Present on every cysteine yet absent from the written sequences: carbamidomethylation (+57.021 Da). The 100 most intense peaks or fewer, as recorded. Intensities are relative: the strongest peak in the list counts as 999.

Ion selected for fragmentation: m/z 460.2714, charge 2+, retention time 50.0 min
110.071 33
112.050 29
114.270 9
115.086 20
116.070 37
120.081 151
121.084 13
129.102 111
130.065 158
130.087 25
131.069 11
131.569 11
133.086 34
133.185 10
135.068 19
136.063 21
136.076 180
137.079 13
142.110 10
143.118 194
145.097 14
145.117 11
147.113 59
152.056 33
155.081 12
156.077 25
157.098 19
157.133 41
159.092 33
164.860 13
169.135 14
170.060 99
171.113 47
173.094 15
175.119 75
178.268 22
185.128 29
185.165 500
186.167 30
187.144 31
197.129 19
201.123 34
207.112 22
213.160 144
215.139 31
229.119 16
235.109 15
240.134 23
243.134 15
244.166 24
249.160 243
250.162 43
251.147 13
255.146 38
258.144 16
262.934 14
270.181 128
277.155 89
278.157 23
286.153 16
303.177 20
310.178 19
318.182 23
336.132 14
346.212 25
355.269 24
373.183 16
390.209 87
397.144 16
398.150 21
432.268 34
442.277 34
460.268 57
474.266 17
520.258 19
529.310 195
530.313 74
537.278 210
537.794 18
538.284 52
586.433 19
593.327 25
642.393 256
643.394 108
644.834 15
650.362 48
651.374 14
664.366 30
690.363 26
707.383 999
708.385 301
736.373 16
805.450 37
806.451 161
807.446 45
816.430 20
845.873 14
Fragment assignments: 175.12 -> y1+ +R; 303.18 -> y2+ +Q; 390.21 -> y3+ +S; 537.28 -> y4+ +F; 650.36 -> y5+ +L; 707.38 -> y6+ +G; 806.45 -> y7+ +V; 213.16 -> b2+ +LV; 270.18 -> b3+ +G; 286.15 -> y2-NH3+; 373.18 -> y3-NH3+; 690.36 -> y6-NH3+; 185.17 -> a2+; 460.27 -> precursor++; 129.10 -> internal-VG-CO; 143.12 -> internal-GL-CO; 157.10 -> internal-VG; 171.11 -> internal-GL; 207.11 -> internal-FS-CO; 235.11 -> internal-FS; 318.18 -> internal-GLF; 120.08 -> Imm-F; 121.08 -> Imm-F M+1; 186.17 -> a2+ M+1; 538.28 -> y4+ M+1; 708.39 -> y6+ M+1
Proposed sequence: LVGLFSQR
Confidence: near certain
Lower-ranked matches: -
Modified residues: none | Molecular formula: C42H70N12O11 | Monoisotopic mass: 918.5287 Da | Intensity explained: 55% | Backbone bonds with an ion: 7 of 7 | Observed mass: 918.528 Da | Residues the ladder does not order: none

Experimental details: Digested with trypsin. Run on LTQ Orbitrap, fragmented with HCD.